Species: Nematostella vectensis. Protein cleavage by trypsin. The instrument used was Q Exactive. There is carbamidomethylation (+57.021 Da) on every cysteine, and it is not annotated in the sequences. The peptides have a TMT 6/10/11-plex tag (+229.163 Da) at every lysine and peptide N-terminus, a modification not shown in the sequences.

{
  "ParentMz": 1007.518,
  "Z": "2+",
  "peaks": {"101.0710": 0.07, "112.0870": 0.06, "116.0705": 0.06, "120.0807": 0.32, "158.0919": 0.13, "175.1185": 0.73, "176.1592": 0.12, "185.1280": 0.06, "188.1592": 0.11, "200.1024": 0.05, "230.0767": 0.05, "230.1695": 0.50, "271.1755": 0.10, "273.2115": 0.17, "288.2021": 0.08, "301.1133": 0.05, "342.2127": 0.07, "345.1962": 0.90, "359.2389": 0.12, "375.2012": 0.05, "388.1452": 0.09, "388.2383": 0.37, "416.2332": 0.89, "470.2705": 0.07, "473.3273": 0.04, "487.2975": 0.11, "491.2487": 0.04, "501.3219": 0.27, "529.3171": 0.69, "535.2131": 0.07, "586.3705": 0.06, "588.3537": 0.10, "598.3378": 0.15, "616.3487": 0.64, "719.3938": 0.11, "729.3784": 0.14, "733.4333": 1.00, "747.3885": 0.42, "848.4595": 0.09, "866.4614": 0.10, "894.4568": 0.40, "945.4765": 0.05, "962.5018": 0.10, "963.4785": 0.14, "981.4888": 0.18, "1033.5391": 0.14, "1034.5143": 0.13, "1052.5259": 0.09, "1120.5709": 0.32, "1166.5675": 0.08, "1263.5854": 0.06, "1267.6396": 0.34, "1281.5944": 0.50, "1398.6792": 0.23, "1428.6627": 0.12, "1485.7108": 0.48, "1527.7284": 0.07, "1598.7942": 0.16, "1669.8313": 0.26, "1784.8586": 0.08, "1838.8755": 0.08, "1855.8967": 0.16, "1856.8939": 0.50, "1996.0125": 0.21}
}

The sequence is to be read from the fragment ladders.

Precursor (2+) at m/z 1007.518: neutral mass 2013.021 Da.

For the y series, read from the C-terminus and start from water plus a proton (19.018):
y1 175.1185: +156.1007 = R
y2 288.2021: +113.0836 = L/I
y3 359.2389: +71.0368 = A
y4 487.2975: +128.0586 = Q
y5 586.3705: +99.0730 = V
y6 733.4333: +147.0628 = F
y7 848.4595: +115.0262 = D
y8 962.5018: +114.0423 = N
y9 1033.5391: +71.0373 = A
y10 1120.5709: +87.0318 = S
y11 1267.6396: +147.0687 = F
y12 1398.6792: +131.0396 = M
y13 1485.7108: +87.0316 = S
y14 1598.7942: +113.0834 = L/I
y15 1669.8313: +71.0371 = A
Between the last y ion and the whole peptide (MH+): 344.20 = D with the terminal +229.16

Reading the b ions from the N-terminus, with a proton (1.007) as the start:
b1 345.1962: +344.1889 = D with the terminal +229.16
b2 416.2332: +71.0370 = A
b3 529.3171: +113.0839 = L/I
b4 616.3487: +87.0316 = S
b5 747.3885: +131.0398 = M
b6 894.4568: +147.0683 = F
b7 981.4888: +87.0320 = S
b8 1052.5259: +71.0371 = A
b9 1166.5675: +114.0416 = N
b10 1281.5944: +115.0269 = D
b11 1428.6627: +147.0683 = F
b12 1527.7284: +99.0657 = V

Matched peptide: DALSMFSANDFVQALR. Calculated mass: 2013.019 Da. These steps cannot tell L from I.

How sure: 99%
Assignments: 101.0710 (imm(Q)), 112.0870 (imm(R-NH3)), 120.0807 (imm(F)), 158.0919 (y1-NH3), 175.1185 (y1), 185.1280 (AL internal), 200.1024 (QA internal), 230.0767 (ND internal), 230.1695 (whole tag), 271.1755 (y2-NH3), 288.2021 (y2), 301.1133 (AND internal), 342.2127 (y3-NH3), 345.1962 (b1), 359.2389 (y3), 375.2012 (FVQ internal), 388.1452 (SAND internal), 388.2383 (a2), 416.2332 (b2), 470.2705 (y4-NH3), 487.2975 (y4), 501.3219 (a3), 529.3171 (b3), 586.3705 (y5), 588.3537 (a4), 598.3378 (b4-H2O), 616.3487 (b4), 719.3938 (a5), 729.3784 (b5-H2O), 733.4333 (y6), 747.3885 (b5), 848.4595 (y7), 866.4614 (a6), 894.4568 (b6), 945.4765 (y8-NH3), 962.5018 (y8), 963.4785 (b7-H2O), 981.4888 (b7), 1033.5391 (y9), 1034.5143 (b8-H2O), 1052.5259 (b8), 1120.5709 (y10), 1166.5675 (b9), 1263.5854 (b10-H2O), 1267.6396 (y11), 1281.5944 (b10), 1398.6792 (y12), 1428.6627 (b11), 1485.7108 (y13), 1527.7284 (b12), 1598.7942 (y14), 1669.8313 (y15)